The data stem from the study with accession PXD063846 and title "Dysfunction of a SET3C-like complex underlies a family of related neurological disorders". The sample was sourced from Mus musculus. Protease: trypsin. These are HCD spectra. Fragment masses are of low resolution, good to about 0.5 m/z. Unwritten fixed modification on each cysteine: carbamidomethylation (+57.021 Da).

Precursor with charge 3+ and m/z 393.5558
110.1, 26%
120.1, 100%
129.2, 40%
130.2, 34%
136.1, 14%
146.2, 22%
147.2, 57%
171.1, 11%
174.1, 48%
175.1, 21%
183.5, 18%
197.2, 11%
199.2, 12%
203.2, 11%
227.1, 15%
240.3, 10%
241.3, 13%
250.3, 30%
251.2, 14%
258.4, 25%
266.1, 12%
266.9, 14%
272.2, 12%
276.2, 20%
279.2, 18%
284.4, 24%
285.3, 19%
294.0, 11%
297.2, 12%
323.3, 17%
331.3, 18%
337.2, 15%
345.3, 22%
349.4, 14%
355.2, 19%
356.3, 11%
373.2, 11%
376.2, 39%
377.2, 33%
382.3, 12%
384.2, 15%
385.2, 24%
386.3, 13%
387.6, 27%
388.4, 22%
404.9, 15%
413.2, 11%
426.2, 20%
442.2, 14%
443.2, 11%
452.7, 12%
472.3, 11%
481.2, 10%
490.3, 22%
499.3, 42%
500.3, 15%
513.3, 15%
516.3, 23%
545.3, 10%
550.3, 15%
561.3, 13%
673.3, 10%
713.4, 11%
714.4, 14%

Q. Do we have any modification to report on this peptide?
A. Reportable modification: yes; oxidation to kynurenine on W5.

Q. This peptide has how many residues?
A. 9 residues.

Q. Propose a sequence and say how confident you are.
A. RKVDW[Trp->Kynurenin]LTEK
Probability correct: 90%

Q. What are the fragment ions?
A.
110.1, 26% [?]
120.1, 100% [?]
129.2, 40% [a(1) or y(1)-H2O]
130.2, 34% [?]
136.1, 14% [?]
146.2, 22% [?]
147.2, 57% [y(1)]
171.1, 11% [?]
174.1, 48% [?]
175.1, 21% [?]
183.5, 18% [?]
197.2, 11% [?]
199.2, 12% [?]
203.2, 11% [?]
227.1, 15% [?]
240.3, 10% [?]
241.3, 13% [?]
250.3, 30% [b(4)²⁺]
251.2, 14% [?]
258.4, 25% [?]
266.1, 12% [?]
266.9, 14% [?]
272.2, 12% [?]
276.2, 20% [y(2)]
279.2, 18% [?]
284.4, 24% [?]
285.3, 19% [?]
294.0, 11% [?]
297.2, 12% [?]
323.3, 17% [?]
331.3, 18% [?]
337.2, 15% [?]
345.3, 22% [b(5)²⁺]
349.4, 14% [?]
355.2, 19% [?]
356.3, 11% [?]
373.2, 11% [?]
376.2, 39% [?]
377.2, 33% [y(3)]
382.3, 12% [?]
384.2, 15% [b(3)]
385.2, 24% [?]
386.3, 13% [?]
387.6, 27% [?]
388.4, 22% [?]
404.9, 15% [?]
413.2, 11% [?]
426.2, 20% [?]
442.2, 14% [?]
443.2, 11% [?]
452.7, 12% [?]
472.3, 11% [?]
481.2, 10% [?]
490.3, 22% [y(4)]
499.3, 42% [b(4)]
500.3, 15% [b(4) M+1]
513.3, 15% [?]
516.3, 23% [?]
545.3, 10% [?]
550.3, 15% [?]
561.3, 13% [?]
673.3, 10% [?]
713.4, 11% [?]
714.4, 14% [?]

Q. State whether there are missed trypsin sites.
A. 2, on the C-terminal side of R1 and K2.

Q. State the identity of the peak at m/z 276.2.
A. That's y(2) at m/z 276.2, in other words the last 2 residues (EK), charge 1+.